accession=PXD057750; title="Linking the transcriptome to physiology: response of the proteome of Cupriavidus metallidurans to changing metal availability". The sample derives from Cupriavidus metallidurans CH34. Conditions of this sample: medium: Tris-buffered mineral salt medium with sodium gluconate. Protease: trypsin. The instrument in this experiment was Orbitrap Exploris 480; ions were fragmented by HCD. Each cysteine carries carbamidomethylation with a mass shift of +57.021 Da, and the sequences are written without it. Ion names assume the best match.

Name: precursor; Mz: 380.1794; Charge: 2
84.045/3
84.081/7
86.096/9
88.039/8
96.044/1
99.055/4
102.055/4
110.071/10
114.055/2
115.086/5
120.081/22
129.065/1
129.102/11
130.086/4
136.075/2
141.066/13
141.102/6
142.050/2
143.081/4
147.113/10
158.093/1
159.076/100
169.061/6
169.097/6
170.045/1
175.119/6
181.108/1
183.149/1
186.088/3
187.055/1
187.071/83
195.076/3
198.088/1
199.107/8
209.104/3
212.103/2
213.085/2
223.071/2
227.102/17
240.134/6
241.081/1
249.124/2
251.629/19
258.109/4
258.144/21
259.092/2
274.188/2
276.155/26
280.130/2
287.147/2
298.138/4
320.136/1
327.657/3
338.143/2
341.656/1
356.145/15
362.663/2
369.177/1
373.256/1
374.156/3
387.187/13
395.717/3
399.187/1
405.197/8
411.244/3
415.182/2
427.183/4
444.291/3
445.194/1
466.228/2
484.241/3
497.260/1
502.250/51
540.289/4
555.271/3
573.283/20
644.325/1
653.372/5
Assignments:
147.113	y1 +K
276.155	y2 +E
405.197	y3 +E
502.250	y4 +P
251.629	y4²⁺
573.283	y5 +A
287.147	y5²⁺
644.325	y6 +A
187.071	b2 +DA
258.109	b3 +A
129.102	y1-H2O
130.086	y1-NH3
258.144	y2-H2O
387.187	y3-H2O
484.241	y4-H2O
555.271	y5-H2O
169.061	b2-H2O
88.039	a1
159.076	a2
115.086	internal AA-CO
141.102	internal AP-CO
143.081	internal AA
169.097	internal AP
199.107	internal PE-CO
227.102	internal PE
240.134	internal AAP
241.081	internal EE-H2O
259.092	internal EE
280.130	internal APE-H2O
298.138	internal APE
356.145	internal PEE
369.177	internal AAPE
427.183	internal APEE
84.045	immonium E-H2O
84.081	immonium K-NH3
102.055	immonium E
Ranking:
- DAAPEEK	99%
Modified residues: none; Molecular formula: C31H50N8O14; Calculated monoisotopic mass: 758.3446 Da; Error: -0.5 ppm; From protein: Elongation factor Tu (tuf1, Q1LI13); Position in protein: 51-57; Protein's organism: Cupriavidus metallidurans; Termini: one end was not made by the enzyme